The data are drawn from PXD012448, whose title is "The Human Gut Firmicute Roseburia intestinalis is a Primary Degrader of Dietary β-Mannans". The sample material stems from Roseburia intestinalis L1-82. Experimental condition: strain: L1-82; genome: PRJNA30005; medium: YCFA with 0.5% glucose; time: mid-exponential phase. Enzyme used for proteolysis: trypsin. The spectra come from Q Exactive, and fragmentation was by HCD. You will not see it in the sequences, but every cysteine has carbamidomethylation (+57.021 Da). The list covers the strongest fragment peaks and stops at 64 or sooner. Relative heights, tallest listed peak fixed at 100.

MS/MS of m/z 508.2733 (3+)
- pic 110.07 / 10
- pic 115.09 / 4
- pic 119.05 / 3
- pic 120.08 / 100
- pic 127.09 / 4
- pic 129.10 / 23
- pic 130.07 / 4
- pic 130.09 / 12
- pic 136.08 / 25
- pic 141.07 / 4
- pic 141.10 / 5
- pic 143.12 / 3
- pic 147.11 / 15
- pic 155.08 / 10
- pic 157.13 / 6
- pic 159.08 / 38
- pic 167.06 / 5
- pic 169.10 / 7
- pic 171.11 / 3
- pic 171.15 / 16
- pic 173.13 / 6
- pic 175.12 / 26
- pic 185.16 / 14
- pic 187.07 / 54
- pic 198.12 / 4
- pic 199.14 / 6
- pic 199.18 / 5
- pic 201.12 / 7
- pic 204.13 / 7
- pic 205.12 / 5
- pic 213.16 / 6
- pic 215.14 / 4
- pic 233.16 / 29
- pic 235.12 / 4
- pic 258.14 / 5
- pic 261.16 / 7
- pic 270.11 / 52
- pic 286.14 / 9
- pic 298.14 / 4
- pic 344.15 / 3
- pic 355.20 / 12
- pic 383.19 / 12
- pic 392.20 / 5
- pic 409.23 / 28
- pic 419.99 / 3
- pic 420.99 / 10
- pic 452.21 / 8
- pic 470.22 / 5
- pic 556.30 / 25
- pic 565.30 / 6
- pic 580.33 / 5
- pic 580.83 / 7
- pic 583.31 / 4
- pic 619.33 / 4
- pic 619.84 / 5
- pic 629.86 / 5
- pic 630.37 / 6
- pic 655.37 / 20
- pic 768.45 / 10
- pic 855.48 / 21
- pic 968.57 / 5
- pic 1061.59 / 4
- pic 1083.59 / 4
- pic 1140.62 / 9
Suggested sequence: DAVPGDLSLVFPHR (99%)
Mods: none
Error: +2.7 ppm
Backbone bonds with an ion: 11 of 13
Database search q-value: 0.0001
Species: Roseburia intestinalis
Precursor neutral mass: 1521.798 Da
Annotated peaks: 110.07 -> imm H | 120.08 -> imm F | 127.09 -> internal-PG-CO | 143.12 -> internal-AV-CO | 155.08 -> internal-PG | 159.08 -> a2 | 171.11 -> internal-AV | 173.13 -> internal-LS-CO | 175.12 -> y1 | 185.16 -> internal-LV-CO | 187.07 -> b2 | 201.12 -> internal-LS | 205.12 -> y3++ | 213.16 -> internal-LV | 235.12 -> internal-PH | 258.14 -> a3 | 270.11 -> internal-PGD | 286.14 -> b3 | 355.20 -> a4 | 383.19 -> b4 | 392.20 -> y3-NH3 | 409.23 -> y3 | 470.22 -> internal-PGDLS | 556.30 -> y4 | 583.31 -> internal-PGDLSL | 619.33 -> y11++ | 619.84 -> y11++ isotope | 655.37 -> y5 | 768.45 -> y6 | 855.48 -> y7 | 968.57 -> y8 | 1083.59 -> y9 | 1140.62 -> y10